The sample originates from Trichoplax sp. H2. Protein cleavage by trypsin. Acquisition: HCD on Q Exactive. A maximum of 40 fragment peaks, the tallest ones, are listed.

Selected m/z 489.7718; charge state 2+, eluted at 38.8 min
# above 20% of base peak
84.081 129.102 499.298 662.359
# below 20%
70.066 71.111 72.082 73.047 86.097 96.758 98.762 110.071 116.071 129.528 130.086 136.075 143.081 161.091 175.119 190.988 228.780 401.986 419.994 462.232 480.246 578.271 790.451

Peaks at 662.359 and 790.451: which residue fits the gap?
The observed gap, 128.092, agrees with the residue mass of lysine (K), 128.095.

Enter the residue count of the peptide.
Length: 8 residues.

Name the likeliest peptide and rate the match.
STKYPVQR - firm

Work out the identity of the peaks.
175.119 = y1+, 499.298 = y4+, 662.359 = y5+, 790.451 = y6+, 480.246 = b4+, 462.232 = b4-H2O+, 161.091 = a2+, 70.066 = immonium P, 72.082 = immonium V, 84.081 = immonium K-NH3, 136.075 = immonium Y

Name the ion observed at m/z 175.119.
m/z 175.119 is due to y1+, that is, the last residue (R), charge 1+.